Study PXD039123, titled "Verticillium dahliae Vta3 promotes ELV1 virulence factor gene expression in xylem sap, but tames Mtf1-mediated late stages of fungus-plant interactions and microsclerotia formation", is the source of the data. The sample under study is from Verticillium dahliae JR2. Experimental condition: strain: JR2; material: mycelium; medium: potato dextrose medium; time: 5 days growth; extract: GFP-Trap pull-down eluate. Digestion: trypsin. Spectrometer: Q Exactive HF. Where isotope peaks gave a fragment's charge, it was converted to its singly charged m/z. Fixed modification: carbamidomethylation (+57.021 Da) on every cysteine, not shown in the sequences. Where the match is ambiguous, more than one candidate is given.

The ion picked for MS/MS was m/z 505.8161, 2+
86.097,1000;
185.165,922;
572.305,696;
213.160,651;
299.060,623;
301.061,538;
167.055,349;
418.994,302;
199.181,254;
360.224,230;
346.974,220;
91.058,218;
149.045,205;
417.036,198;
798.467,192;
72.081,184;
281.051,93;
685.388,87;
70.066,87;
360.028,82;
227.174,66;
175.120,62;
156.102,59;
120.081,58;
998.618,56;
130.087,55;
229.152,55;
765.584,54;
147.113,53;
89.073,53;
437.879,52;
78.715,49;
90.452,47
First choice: LVIIPDGGVK 0.99
Modified residues: none; Calculated monoisotopic mass: 1009.6172 Da; Precursor error: +0.5 ppm; Explained intensity: 58%; Precursor neutral mass: 1009.618 Da; Residues the ladder does not order: L1-V2, P5-D6, G7-V9
Ions assigned: 70.07 immonium P | 72.08 immonium V | 86.10 immonium L/I | 130.09 y1-17 | 147.11 y1 | 185.17 a2 | 199.18 internal-II-28 | 213.16 b2 | 227.17 internal-II | 229.15 y2-17 | 360.22 y4 | 572.31 y6 | 685.39 y7 | 798.47 y8